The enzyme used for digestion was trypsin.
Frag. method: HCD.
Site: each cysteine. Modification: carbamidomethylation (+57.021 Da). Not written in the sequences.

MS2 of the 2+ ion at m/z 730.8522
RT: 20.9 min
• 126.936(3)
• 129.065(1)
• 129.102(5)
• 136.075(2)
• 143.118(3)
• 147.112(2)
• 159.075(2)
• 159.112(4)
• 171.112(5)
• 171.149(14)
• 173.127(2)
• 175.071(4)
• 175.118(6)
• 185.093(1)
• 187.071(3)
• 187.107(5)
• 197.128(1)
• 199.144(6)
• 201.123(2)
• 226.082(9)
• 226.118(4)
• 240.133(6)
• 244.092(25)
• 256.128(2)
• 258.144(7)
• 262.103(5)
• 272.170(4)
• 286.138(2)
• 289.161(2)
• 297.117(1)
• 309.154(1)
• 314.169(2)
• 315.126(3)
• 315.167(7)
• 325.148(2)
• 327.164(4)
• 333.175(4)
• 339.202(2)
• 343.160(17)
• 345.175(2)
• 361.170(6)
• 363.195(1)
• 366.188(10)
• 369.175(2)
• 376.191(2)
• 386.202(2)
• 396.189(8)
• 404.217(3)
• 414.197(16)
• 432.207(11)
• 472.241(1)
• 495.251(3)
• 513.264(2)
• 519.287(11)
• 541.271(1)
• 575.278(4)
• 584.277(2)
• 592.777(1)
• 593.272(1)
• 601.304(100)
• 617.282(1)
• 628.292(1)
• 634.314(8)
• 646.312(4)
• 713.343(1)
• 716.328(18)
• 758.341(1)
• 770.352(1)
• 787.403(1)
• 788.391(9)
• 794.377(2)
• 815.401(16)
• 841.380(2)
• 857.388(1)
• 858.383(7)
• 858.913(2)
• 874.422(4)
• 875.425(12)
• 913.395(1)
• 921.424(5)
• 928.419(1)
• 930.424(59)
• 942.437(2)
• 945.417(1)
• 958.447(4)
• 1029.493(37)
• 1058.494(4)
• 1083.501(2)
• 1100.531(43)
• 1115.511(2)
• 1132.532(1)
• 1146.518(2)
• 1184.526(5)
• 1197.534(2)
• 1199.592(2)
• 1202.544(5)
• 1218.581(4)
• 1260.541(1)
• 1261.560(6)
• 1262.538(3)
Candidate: SSSVAVDVDPQSNR
Reliability: high
Runners-up: none close
Molecular formula: C58H97N19O25
Theoretical neutral mass: 1459.6903 Da
Error: -0.3 ppm
Cleavages seen: 11 of 13
Neutral mass: 1459.690 Da
Peptide ends: one end was not made by the enzyme
Order not fixed by the main ion series: P10-Q11
Fragment ions:
143.118 internal VA-CO
159.112 internal SV-CO
171.112 internal VA
175.071 b_2
175.118 y_1
187.107 internal SV
226.118 internal PQ
240.133 internal SVA-H2O
244.092 b_3-H2O
258.144 internal SVA
262.103 b_3
286.138 internal AVD
289.161 y_2
314.169 internal VDV
333.175 a_4
343.160 b_4-H2O
345.175 internal SSVA
361.170 b_4
376.191 y_3
414.197 b_5-H2O
432.207 b_5
513.264 b_6-H2O
584.277 y_5-NH3
601.304 y_5
628.292 b_7-H2O
716.328 y_6
815.401 y_7
913.395 y_8-NH3
930.424 y_8
1029.493 y_9
1083.501 y_10-NH3
1100.531 y_10
1199.592 y_11